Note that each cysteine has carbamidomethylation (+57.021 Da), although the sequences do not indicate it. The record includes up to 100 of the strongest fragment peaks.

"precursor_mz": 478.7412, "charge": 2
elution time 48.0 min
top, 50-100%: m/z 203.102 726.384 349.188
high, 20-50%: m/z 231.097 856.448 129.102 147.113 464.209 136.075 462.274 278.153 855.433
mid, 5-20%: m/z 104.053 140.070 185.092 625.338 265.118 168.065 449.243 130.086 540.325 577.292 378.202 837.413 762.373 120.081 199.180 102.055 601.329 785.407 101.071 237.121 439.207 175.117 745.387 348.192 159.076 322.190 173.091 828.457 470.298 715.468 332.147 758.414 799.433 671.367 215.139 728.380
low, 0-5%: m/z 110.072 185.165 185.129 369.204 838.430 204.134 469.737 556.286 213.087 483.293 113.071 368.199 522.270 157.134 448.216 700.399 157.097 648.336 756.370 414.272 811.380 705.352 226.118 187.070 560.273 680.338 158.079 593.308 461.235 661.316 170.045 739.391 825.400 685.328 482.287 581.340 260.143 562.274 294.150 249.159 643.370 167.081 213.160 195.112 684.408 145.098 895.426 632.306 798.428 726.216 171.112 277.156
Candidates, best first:
#1 TETYIAMK: 0.99
Chemical formula: C42H69N9O14S | Error: -0.6 ppm | Intensity explained: 56% | Cleavages seen: 7 of 7 | Observed mass: 955.468 Da | Residues whose order the peaks leave open: none
Ions assigned: immonium E (102.06) | immonium M (104.05) | y1-H2O (129.10) | y1-NH3 (130.09) | immonium Y (136.08) | y1 (147.11) | IA-CO internal (157.13) | IA internal (185.13) | a2 (203.10) | b2-H2O (213.09) | b2 (231.10) | TY-CO internal (237.12) | YI-CO internal (249.16) | y2-H2O (260.14) | TY internal (265.12) | YI internal (277.16) | y2 (278.15) | b3 (332.15) | YIA internal (348.19) | y3 (349.19) | TYI internal (378.20) | y4 (462.27) | precursor-H2O++ (469.74) | y5 (625.34) | b6-H2O (661.32) | y6 (726.38) | y7-H2O (837.41) | y7 (855.43)
Probably mixed in: NRVIGMGGALDSSR, 3+, precursor 478.25. Ions: y1 (175.12) | y4 (464.21) | b5 (540.33) | y5 (577.29) | b6 (671.37) | y7 (705.35) | y8 (762.37) | b8 (785.41) | b9 (856.45)

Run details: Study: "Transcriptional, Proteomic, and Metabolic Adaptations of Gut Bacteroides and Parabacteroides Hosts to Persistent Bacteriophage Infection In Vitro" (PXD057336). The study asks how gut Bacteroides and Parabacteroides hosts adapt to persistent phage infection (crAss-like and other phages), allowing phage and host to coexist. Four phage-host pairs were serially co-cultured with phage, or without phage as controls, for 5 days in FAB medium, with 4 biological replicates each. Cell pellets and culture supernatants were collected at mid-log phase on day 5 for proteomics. Digestion: trypsin. Mass spectrometer Orbitrap Exploris 480, fragmentation HCD.